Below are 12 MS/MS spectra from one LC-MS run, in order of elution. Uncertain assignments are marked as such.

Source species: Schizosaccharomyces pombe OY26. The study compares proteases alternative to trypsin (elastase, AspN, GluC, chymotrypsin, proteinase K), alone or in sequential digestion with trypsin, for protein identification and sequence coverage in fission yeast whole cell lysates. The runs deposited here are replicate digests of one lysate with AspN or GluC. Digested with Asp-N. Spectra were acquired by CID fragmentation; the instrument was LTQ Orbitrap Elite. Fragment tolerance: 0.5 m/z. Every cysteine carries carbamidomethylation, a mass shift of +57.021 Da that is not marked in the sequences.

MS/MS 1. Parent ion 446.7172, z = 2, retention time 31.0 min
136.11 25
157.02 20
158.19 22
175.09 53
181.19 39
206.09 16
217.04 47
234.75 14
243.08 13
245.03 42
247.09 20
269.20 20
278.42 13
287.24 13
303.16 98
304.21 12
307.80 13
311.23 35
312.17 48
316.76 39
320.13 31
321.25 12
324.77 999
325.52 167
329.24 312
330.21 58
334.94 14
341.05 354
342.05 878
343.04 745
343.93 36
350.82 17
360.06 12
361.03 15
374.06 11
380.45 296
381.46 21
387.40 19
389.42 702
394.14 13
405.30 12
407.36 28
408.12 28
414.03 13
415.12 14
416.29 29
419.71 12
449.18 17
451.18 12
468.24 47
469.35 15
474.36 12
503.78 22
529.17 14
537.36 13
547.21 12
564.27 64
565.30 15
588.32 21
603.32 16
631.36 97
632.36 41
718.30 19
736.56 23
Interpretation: DEYRPGR - 0.95
Calculated monoisotopic mass: 891.4199 Da; Error: -0.0 ppm; Explained intensity: 49%; Bond coverage: 5 of 6; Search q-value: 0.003; Protein: Pre-mRNA-splicing factor srp2 (srp2, P78814); Residues: 264-270; Neutral mass: 891.420 Da
Fragment ions: Imm-Y 136.11; y1 175.09; a2 217.04; b2 245.03; y3-H2O 311.23; y3-NH3 312.17; y5++ 324.77; y3 329.24; y6-H2O++ 380.45; y6++ 389.42; b3 408.12; y4-NH3 468.24; y4-NH3 13C 469.35; b4 564.27; b4 13C 565.30; y5-NH3 631.36; y5-NH3 13C 632.36

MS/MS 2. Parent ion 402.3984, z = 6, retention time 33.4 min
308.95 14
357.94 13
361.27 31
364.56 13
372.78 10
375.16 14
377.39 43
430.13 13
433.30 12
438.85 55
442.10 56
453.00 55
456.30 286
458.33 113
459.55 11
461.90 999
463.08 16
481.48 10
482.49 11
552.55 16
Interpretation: unassigned
Neutral mass: 2408.347 Da

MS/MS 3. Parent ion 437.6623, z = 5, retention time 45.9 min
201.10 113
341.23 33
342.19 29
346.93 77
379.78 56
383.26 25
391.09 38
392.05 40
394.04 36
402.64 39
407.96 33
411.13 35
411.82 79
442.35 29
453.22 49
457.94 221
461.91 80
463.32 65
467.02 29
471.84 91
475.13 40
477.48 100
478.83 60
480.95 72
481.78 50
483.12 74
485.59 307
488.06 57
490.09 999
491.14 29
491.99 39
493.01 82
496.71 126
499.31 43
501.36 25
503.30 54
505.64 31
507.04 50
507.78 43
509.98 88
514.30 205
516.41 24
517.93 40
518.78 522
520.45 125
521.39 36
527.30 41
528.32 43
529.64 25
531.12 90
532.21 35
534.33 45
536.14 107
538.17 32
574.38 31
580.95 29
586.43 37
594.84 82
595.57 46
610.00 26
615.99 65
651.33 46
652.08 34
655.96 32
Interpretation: DLERLKKIQTHRGLRHAL - 0.98
Calculated monoisotopic mass: 2183.2763 Da; Error: -0.6 ppm; Explained intensity: 11%; Bond coverage: 4 of 17; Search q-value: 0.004; Protein: Small ribosomal subunit protein uS13A (rps1801, P0CT66); Residues: 110-127; Neutral mass: 2183.275 Da
Fragment ions: a2 201.10; y12+++ 477.48; b4 514.30; y9++ 531.12; y10++ 594.84

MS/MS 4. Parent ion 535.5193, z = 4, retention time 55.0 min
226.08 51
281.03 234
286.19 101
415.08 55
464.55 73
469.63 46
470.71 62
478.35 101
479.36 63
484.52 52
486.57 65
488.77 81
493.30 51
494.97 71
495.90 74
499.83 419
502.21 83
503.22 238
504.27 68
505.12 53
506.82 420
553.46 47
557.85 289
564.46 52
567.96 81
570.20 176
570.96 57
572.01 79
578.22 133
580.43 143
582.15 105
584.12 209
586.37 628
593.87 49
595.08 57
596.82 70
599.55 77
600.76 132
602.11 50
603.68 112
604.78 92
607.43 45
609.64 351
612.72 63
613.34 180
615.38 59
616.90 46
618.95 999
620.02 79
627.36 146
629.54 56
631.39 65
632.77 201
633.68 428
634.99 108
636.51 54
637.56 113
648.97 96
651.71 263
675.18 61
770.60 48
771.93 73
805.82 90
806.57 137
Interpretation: DKANEAEKVFGANDRAHPAV - 0.90
Calculated monoisotopic mass: 2138.0505 Da; Error: -1.1 ppm; Explained intensity: 29%; Bond coverage: 4 of 19; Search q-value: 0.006; Protein: Sulfate adenylyltransferase (sua1, P78937); Residues: 121-140; Neutral mass: 2138.048 Da
Fragment ions: b2-H2O 226.08; y3 286.19; b10-H2O++ 557.85; y11++ 578.22; b11-H2O++ 586.37; b17+++ 618.95; y12++ 627.36; y18+++ 632.77

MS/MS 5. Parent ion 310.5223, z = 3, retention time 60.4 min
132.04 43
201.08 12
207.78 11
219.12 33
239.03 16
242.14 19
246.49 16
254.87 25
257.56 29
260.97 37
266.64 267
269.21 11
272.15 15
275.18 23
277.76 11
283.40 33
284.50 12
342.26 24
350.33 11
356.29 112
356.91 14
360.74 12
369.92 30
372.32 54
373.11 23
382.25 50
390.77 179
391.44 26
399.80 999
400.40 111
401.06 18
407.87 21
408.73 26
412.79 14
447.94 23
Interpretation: DARVRISL - 0.90
Calculated monoisotopic mass: 928.5454 Da; Error: -0.4 ppm; Explained intensity: 61%; Bond coverage: 4 of 7; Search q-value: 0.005; Protein: Vacuolar transporter chaperone complex subunit 4 (vtc4, P78810); Residues: 367-374; Neutral mass: 928.545 Da
Fragment ions: y1 132.04; y2 219.12; b6++ 356.29; y6++ 372.32; b7-H2O++ 390.77; b7++ 399.80; y7++ 407.87

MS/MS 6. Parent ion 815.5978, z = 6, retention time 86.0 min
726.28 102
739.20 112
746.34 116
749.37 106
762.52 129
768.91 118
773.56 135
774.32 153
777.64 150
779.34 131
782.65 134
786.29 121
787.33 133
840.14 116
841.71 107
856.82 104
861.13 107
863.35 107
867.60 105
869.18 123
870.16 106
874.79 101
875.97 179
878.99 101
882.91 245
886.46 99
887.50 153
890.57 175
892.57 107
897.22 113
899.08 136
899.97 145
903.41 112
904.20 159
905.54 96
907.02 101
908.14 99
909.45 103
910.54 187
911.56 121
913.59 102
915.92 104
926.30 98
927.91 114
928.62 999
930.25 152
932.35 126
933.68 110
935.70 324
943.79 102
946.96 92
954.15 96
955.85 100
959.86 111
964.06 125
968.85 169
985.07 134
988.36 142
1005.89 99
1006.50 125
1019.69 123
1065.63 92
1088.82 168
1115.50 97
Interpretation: no peptide assigned
Neutral mass: 4887.543 Da

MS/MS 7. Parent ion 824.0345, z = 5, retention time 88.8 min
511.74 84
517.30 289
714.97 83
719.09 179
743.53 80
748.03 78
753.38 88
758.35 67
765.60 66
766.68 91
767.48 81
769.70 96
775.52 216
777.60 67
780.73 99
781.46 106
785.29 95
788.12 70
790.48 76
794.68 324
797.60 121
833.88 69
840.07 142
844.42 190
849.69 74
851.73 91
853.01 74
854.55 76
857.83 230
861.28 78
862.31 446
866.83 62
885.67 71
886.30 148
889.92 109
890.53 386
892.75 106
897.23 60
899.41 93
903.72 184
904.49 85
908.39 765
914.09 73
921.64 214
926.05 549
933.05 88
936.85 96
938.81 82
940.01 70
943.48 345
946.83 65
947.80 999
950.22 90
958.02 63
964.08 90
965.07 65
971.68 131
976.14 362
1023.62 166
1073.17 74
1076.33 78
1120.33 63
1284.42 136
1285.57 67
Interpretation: unidentified
Neutral mass: 4115.136 Da

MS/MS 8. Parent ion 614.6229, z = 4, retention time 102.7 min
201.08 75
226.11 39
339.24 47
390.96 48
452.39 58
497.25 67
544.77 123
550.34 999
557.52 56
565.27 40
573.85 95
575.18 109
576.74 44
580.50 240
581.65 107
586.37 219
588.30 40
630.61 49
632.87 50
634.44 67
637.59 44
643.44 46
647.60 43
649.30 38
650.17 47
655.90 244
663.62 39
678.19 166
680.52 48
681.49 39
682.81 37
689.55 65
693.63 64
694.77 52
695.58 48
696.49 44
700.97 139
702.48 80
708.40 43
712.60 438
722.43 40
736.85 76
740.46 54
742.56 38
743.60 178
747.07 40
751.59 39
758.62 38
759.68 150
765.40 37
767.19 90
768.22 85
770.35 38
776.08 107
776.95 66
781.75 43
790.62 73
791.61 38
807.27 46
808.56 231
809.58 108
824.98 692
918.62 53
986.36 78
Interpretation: DLKKPLLPQILFGNIKKDVYL - 0.90 or LDLKKPLLPQILFGNIKKDVY - 0.05
Calculated monoisotopic mass: 2454.4614 Da; Error: +0.4 ppm; Explained intensity: 26%; Bond coverage: 5 of 20; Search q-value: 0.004; Protein: Ceramide very long chain fatty acid hydroxylase scs7 (scs7, O13846); Residues: 108-128; Neutral mass: 2454.462 Da
Fragment ions (best match): a2 201.08; y14+++ 550.34; b10++ 573.85; b11++ 630.61; y6 765.40; y13-H2O++ 767.19; y13++ 776.08; b7 808.56; b7 13C 809.58

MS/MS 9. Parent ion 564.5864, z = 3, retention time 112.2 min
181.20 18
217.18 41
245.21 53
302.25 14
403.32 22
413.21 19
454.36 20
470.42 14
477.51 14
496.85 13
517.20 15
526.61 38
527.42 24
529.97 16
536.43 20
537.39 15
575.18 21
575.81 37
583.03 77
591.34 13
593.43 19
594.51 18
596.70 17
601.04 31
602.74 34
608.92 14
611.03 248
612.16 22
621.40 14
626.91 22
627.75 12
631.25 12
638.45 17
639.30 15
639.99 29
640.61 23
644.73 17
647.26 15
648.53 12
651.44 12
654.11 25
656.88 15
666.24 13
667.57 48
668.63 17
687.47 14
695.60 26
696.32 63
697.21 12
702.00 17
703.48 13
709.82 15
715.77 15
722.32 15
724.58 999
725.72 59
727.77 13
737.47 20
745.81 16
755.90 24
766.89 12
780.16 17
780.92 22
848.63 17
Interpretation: not identified
Neutral mass: 1690.737 Da

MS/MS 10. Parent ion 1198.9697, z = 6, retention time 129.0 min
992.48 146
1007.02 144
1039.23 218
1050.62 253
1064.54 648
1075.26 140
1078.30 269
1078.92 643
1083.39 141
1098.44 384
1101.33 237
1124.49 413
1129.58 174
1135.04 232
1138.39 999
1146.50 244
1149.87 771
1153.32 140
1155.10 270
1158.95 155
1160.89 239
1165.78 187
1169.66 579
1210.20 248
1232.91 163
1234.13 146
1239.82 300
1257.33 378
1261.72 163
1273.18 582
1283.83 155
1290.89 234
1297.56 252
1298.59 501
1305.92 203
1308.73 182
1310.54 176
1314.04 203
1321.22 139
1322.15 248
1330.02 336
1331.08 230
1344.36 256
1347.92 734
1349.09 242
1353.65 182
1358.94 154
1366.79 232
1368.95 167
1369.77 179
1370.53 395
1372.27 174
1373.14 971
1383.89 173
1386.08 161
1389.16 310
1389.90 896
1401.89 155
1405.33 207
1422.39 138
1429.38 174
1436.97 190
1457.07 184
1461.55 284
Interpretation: no reliable match
Neutral mass: 7187.775 Da

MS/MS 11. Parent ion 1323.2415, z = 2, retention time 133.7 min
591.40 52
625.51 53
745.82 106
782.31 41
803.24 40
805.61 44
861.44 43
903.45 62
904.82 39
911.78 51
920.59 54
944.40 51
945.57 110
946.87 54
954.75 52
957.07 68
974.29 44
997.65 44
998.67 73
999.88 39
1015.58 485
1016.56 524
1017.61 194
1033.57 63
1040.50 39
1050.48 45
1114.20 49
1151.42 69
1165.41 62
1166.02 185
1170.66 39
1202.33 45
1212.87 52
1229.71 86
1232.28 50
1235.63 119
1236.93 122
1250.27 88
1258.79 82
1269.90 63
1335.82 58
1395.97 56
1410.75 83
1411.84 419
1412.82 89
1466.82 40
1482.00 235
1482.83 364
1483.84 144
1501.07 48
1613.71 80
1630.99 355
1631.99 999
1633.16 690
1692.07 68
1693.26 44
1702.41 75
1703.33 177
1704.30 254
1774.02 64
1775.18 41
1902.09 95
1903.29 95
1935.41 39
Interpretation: DQFKLIQAAPGQIAPILQYFGTLL - 0.70
Neutral mass: 2644.468 Da
Fragment ions: b8 944.40; y8 954.75; b9-H2O 997.65; b9-NH3 998.67; b9 1015.58; y9-NH3 1050.48; y11 1235.63; b13 1410.75; b14 1482.00; y15 1630.99; b16 1692.07; b16 13C 1693.26

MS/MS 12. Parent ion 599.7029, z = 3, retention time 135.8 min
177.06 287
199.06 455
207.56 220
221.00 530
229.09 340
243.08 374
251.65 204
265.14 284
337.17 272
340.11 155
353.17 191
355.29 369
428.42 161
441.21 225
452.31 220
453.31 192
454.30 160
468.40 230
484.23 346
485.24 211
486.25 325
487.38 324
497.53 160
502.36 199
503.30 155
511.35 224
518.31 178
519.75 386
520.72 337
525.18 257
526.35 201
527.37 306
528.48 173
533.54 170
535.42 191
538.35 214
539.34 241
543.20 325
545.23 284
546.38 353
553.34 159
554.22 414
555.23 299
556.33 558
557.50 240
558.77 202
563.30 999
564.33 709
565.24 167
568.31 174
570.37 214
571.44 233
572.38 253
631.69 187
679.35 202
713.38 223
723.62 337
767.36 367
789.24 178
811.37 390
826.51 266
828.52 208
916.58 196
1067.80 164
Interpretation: none found
Neutral mass: 1796.087 Da